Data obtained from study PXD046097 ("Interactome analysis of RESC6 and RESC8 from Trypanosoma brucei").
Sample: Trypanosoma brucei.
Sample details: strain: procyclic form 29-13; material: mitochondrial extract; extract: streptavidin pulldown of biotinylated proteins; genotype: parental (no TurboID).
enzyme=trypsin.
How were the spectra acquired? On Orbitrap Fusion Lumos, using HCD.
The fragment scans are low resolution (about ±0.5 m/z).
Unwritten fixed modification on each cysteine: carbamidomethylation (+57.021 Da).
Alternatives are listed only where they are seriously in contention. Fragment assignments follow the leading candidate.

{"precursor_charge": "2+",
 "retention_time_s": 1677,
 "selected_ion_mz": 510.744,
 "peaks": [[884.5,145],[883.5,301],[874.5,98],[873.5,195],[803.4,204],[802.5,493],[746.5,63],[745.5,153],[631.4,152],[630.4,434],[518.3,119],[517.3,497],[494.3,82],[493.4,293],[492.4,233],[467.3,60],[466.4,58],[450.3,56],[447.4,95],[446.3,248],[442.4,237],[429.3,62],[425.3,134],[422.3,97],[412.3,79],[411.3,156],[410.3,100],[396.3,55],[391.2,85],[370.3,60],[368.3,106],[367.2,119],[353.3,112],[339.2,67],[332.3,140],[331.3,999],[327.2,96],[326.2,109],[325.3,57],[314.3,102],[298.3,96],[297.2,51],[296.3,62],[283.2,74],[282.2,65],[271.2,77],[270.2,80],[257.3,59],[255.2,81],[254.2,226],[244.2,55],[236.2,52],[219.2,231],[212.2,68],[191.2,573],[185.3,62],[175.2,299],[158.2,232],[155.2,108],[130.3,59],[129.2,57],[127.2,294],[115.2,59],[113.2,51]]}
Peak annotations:
| m/z | ion |
|---|---|
| 175.2 | y1 |
| 331.3 | y3 |
| 446.3 | y4 |
| 517.3 | y5 |
| 630.4 | y6 |
| 745.5 | y7 |
| 802.5 | y8 |
| 873.5 | y9 |
| 219.2 | b2 |
| 391.2 | b4 |
| 158.2 | y1-17 |
| 257.3 | y2-17 |
| 314.3 | y3-17 |
| 429.3 | y4-17 |
| 191.2 | a2 |
| 447.4 | y4 iso1 |
| 518.3 | y5 iso1 |
| 631.4 | y6 iso1 |
| 746.5 | y7 iso1 |
| 803.4 | y8 iso1 |
| 874.5 | y9 iso1 |
Interpretation: M(ox)AGDLADGVR
Confidence: almost certain, 99%
Alternative assignments: n/a
Molecular formula: C40H69N13O16S
Matched intensity: 54%
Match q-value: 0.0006
Protein: Acetyl-CoA carboxylase, putative (Tb08.10K10.720, Q57YR7)
Position in protein: 2074-2083
Protein's organism: Trypanosoma brucei
Precursor neutral mass: 1019.473 Da
Order taken from the database: G8-V9